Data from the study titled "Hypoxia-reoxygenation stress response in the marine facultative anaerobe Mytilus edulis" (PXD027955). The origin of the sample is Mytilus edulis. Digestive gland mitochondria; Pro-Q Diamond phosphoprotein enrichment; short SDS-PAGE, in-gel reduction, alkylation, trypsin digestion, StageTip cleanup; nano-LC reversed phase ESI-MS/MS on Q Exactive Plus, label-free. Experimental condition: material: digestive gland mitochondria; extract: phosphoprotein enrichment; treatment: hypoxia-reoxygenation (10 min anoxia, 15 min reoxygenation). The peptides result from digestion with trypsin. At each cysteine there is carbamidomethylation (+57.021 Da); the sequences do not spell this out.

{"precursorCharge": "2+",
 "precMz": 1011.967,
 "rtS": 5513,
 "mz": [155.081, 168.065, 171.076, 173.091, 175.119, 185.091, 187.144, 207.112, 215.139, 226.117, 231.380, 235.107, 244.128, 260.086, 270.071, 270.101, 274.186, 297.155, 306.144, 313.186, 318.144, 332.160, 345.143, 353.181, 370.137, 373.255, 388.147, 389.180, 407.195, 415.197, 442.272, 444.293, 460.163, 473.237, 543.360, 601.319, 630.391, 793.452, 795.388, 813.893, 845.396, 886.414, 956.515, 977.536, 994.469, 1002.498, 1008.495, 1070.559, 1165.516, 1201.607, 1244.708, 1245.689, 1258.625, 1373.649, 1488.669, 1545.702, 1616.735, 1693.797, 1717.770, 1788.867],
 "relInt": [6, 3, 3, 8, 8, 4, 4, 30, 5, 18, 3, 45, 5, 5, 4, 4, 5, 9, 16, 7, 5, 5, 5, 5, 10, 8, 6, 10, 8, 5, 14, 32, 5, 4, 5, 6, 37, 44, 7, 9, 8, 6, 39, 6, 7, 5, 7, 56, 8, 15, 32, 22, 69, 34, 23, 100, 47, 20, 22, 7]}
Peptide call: YAATAGDDGMNYYSVAVVR (almost certain, 99%)
Monoisotopic mass: 2021.9153 Da; Intensity explained: 72%; Bonds covered: 17 of 18; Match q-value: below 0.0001; Source protein: MFI2 (MEDL_31881, A0A8S3SAT8); Taxon: Mytilus edulis
Annotation: 155.081 = internal AT-H2O | 173.091 = internal AT | 175.119 = y1 | 207.112 = a2 | 226.117 = internal AAT-H2O | 235.107 = b2 | 244.128 = internal AAT | 274.186 = y2 | 306.144 = b3 | 373.255 = y3 | 389.180 = b4-H2O | 407.195 = b4 | 444.293 = y4 | 543.360 = y5 | 630.391 = y6 | 793.452 = y7 | 956.515 = y8 | 1070.559 = y9 | 1201.607 = y10 | 1258.625 = y11 | 1373.649 = y12 | 1488.669 = y13 | 1545.702 = y14 | 1616.735 = y15 | 1717.770 = y16